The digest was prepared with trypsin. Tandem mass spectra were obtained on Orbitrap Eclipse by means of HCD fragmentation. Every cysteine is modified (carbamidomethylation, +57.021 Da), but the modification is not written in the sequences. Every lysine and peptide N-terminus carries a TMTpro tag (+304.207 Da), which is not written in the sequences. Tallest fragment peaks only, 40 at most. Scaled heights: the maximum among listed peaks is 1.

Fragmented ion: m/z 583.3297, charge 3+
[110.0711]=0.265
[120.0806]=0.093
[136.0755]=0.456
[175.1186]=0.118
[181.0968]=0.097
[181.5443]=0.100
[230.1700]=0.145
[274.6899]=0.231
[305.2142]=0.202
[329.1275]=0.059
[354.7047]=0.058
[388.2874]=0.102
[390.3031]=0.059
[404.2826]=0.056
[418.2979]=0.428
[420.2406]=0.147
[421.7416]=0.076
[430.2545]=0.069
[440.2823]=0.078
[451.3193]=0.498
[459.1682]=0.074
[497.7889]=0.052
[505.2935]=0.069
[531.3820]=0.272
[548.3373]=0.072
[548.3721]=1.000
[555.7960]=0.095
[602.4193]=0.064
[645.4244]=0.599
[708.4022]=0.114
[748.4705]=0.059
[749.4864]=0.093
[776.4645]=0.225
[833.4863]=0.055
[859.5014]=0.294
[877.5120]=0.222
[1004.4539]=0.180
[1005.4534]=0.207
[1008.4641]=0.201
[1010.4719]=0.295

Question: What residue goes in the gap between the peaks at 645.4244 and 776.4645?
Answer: It works out to 131.0401, which fits methionine (M) (residue mass 131.0405).

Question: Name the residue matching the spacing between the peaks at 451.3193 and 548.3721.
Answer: For a gap of 97.0528, the match is proline (P), with residue mass 97.0528.

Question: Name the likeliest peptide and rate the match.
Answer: LINMTYCPK
Confidence in the match: almost certain

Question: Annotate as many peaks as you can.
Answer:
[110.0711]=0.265 n/a
[120.0806]=0.093 n/a
[136.0755]=0.456 immonium Y
[175.1186]=0.118 n/a
[181.0968]=0.097 n/a
[181.5443]=0.100 n/a
[230.1700]=0.145 n/a
[274.6899]=0.231 y2 2+
[305.2142]=0.202 tag ion
[329.1275]=0.059 n/a
[354.7047]=0.058 y3 2+
[388.2874]=0.102 n/a
[390.3031]=0.059 a1
[404.2826]=0.056 n/a
[418.2979]=0.428 b1
[420.2406]=0.147 n/a
[421.7416]=0.076 n/a
[430.2545]=0.069 n/a
[440.2823]=0.078 n/a
[451.3193]=0.498 y1
[459.1682]=0.074 n/a
[497.7889]=0.052 n/a
[505.2935]=0.069 n/a
[531.3820]=0.272 b2
[548.3373]=0.072 n/a
[548.3721]=1.000 y2
[555.7960]=0.095 n/a
[602.4193]=0.064 n/a
[645.4244]=0.599 b3
[708.4022]=0.114 y3
[748.4705]=0.059 a4
[749.4864]=0.093 n/a
[776.4645]=0.225 b4
[833.4863]=0.055 n/a
[859.5014]=0.294 b5-H2O
[877.5120]=0.222 b5
[1004.4539]=0.180 n/a
[1005.4534]=0.207 n/a
[1008.4641]=0.201 n/a
[1010.4719]=0.295 n/a

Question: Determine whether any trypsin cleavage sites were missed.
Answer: No missed sites.

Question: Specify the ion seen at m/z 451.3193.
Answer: Peak m/z 451.3193 -> y1: the last residue (K), charge 1+.